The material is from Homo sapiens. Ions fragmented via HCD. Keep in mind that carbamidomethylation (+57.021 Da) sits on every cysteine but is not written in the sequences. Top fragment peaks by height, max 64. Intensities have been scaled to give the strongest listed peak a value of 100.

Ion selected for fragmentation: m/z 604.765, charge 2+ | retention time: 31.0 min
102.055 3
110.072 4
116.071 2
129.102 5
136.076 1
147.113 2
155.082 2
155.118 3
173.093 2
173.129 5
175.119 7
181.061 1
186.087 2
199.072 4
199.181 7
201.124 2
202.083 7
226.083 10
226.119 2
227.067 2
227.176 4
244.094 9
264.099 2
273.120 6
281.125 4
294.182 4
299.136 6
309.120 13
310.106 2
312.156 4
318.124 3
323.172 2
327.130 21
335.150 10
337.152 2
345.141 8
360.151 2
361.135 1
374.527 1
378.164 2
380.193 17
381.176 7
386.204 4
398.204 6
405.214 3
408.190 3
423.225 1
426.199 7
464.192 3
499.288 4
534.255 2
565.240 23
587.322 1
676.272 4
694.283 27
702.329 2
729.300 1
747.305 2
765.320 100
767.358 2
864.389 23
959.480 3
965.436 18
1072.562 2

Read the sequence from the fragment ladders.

The 2+ precursor ion, m/z 604.765, has neutral mass 1207.515 Da.

y ladder, read from the C-terminal end, beginning with water plus a proton (19.018):
y1 175.119: +156.101 = R
y2 335.150: +160.031 = C(+57.02)
y3 464.192: +129.042 = E
y4 565.240: +101.048 = T
y5 694.283: +129.043 = E
y6 765.320: +71.037 = A
y7 864.389: +99.069 = V
y8 965.436: +101.047 = T
From the last y ion to the intact peptide (MH+): 243.09 = maybe D + Q, or E + N, or G + W; order not shown

b ions read from the N-terminal end; the starting point is a proton (1.007):
b2 244.094: +243.087 = maybe D + Q, or E + N, or G + W; order not shown
b3 345.141: +101.047 = T

Partial sequence: [gap 243.087]TVAETECR.

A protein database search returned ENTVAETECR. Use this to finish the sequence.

The gap of 243.087 is EN, calculated 243.086.
The whole peptide comes to 1207.514 Da, against 1207.515 measured.

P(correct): 0.99
Fragment annotation: a1 = 102.055 | int TV-CO = 173.129 | y1 = 175.119 | int TV = 201.124 | b2-H2O = 226.083 | b2-NH3 = 227.067 | b2 = 244.094 | y2-NH3 = 318.124 | b3-H2O = 327.130 | y2 = 335.150 | b3 = 345.141 | int NTVA = 386.204 | b4-H2O = 426.199 | y3 = 464.192 | y4 = 565.240 | y5-H2O = 676.272 | y5 = 694.283 | y6-H2O = 747.305 | y6 = 765.320 | y7 = 864.389 | y8 = 965.436